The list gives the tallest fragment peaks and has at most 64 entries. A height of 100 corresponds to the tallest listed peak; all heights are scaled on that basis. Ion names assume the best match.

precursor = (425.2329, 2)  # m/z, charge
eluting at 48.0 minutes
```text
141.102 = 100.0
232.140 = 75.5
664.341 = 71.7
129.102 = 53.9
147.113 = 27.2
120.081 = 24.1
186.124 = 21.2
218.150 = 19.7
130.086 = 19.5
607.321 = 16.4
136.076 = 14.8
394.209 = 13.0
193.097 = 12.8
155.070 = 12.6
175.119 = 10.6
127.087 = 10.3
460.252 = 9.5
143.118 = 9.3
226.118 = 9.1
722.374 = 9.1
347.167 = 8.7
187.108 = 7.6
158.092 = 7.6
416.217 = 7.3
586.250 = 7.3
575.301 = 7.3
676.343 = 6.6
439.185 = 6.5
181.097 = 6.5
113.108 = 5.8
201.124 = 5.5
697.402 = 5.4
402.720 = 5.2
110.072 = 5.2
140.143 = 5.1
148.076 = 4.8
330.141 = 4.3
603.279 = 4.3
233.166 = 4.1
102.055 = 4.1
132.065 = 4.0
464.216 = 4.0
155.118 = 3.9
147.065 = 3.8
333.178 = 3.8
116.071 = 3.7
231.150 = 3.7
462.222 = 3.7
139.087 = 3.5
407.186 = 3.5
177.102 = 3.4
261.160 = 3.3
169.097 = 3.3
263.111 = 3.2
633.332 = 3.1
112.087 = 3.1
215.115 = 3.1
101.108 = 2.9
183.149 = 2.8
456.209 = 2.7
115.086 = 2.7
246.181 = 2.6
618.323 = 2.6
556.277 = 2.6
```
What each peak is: {"175.119": "y1", "232.140": "y2", "347.167": "y3", "460.252": "y4", "607.321": "y5", "664.341": "y6", "186.124": "b1", "618.323": "b5", "158.092": "y1-NH3", "215.115": "y2-NH3", "330.141": "y3-NH3", "226.118": "b2-NH3", "101.108": "immonium K", "112.087": "immonium R-NH3", "120.081": "immonium F"}
Suggested sequence: [Carbamidomethyl]-KGFIDGR, 0.85 / K[Carbamidomethyl]GFIDGR, 0.05
Formula: C37H60N12O11; Theoretical neutral mass: 848.4505 Da; Matched intensity: 37%; Bonds covered: 6 of 6; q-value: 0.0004; Protein match: Desmoplakin (DSP, P15924); Position in protein: 2753-2759; Neutral mass: 848.451 Da; Residues whose order the peaks leave open: none

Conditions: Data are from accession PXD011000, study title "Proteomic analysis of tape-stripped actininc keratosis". Sample origin: Homo sapiens. The sample: material: skin stratum corneum (tape strip); clinical group: actinic keratosis lesion. Enzyme used for proteolysis: trypsin. Acquisition details: instrument Q Exactive, fragmentation HCD.